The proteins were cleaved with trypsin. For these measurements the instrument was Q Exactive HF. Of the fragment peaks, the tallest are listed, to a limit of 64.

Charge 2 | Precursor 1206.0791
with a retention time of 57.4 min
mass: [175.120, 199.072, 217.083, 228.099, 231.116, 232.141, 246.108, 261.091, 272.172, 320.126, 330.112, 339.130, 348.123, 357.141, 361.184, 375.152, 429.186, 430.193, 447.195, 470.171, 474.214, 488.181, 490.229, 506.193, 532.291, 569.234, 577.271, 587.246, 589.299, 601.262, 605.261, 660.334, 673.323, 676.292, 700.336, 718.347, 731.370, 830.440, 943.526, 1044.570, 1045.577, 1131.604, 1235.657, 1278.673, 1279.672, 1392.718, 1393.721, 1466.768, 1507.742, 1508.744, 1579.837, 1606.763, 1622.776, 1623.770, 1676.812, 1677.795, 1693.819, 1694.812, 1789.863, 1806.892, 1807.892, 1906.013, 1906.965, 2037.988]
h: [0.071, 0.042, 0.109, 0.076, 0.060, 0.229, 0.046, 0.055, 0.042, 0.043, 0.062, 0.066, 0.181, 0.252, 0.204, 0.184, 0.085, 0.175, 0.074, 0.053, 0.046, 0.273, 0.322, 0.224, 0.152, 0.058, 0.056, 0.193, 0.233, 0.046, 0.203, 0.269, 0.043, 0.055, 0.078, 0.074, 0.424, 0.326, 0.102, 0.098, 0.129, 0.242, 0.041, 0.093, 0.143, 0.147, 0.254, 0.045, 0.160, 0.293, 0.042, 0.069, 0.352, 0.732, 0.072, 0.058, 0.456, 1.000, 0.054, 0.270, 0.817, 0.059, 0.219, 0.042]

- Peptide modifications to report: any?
  No.

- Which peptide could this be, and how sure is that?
  SASEMVLADDNFSTIVAAVEEGR (prob. 0.99)

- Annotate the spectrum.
  175.12 (y1), 232.14 (y2), 361.18 (y3), 490.23 (y4), 589.30 (y5), 660.33 (y6), 731.37 (y7), 830.44 (y8), 943.53 (y9), 1044.57 (y10), 1131.60 (y11), 1278.67 (y12), 1392.72 (y13), 1507.74 (y14), 1622.78 (y15), 1693.82 (y16), 1806.89 (y17), 246.11 (b3), 375.15 (b4), 506.19 (b5), 605.26 (b6), 718.35 (b7), 1789.86 (y17-NH3), 228.10 (b3-H2O), 357.14 (b4-H2O), 488.18 (b5-H2O), 587.25 (b6-H2O), 700.34 (b7-H2O), 577.27 (a6), 199.07 (internal SE-H2O), 217.08 (internal SE), 231.12 (internal MV), 261.09 (internal EM), 330.11 (internal SEM-H2O), 348.12 (internal SEM), 447.20 (internal SEMV), 1045.58 (y10 isotope), 1279.67 (y12 isotope)

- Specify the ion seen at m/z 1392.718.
  You are looking at y13 at m/z 1392.718, which corresponds to the last 13 residues (NFSTIVAAVEEGR), charge 1+.

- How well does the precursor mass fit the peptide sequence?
  Error +4.7 ppm vs. calculated m/z 1206.0734.

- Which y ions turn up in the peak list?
  y1, y2, y3, y4, y5, y6, y7, y8, y9, y10, y11, y12, y13, y14, y15, y16 and y17.